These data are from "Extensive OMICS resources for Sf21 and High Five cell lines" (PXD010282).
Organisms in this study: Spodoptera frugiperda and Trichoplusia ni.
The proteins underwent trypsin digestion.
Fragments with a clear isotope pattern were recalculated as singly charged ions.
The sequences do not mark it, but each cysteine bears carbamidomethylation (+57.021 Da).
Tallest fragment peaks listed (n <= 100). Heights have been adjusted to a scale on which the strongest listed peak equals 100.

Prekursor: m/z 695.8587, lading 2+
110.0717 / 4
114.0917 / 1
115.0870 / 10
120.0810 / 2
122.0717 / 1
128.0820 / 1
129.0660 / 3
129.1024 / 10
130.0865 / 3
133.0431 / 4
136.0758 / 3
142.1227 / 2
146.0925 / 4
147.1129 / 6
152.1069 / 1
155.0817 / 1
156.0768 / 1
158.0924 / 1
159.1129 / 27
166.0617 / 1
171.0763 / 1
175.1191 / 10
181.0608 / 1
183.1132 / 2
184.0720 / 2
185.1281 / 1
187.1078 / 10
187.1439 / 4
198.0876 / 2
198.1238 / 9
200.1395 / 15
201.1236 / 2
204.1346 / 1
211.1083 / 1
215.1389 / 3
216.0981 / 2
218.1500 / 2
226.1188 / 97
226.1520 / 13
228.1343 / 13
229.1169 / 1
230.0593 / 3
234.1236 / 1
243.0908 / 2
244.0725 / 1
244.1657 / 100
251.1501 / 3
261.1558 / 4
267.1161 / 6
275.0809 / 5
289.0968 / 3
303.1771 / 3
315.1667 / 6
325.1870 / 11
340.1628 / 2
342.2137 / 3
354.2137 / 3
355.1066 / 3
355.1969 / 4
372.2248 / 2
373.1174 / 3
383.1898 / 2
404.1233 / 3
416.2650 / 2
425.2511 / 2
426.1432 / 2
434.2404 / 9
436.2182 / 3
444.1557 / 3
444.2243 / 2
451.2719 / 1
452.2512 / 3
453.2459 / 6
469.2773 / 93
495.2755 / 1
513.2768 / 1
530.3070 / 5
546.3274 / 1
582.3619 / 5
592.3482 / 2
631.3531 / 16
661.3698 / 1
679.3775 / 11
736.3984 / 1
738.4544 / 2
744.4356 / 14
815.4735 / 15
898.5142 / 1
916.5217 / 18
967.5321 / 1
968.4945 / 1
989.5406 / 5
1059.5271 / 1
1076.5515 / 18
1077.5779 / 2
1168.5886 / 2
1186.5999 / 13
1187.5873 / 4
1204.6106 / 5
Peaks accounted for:
175.1191  y1
303.1771  y2
416.2650  y3
530.3070  y4
631.3531  y5
744.4356  y6
815.4735  y7
916.5217  y8
1076.5515  y9
1204.6106  y10
187.1078  b2
315.1667  b3
158.0924  y1-17
513.2768  y4-17
898.5142  y8-18
1059.5271  y9-17
1186.5999  y10-18
1187.5873  y10-17
159.1129  a2
133.0431  imm(C(cam))
Leading candidate: SVQCTALTNLQR
Chance of being right: 0.99
Modified residues: only the fixed ones
Mass error: -0.4 ppm
Intensity explained: 24%
Cleavages seen: 10 of 11
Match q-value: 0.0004
Precursor neutral mass: 1389.703 Da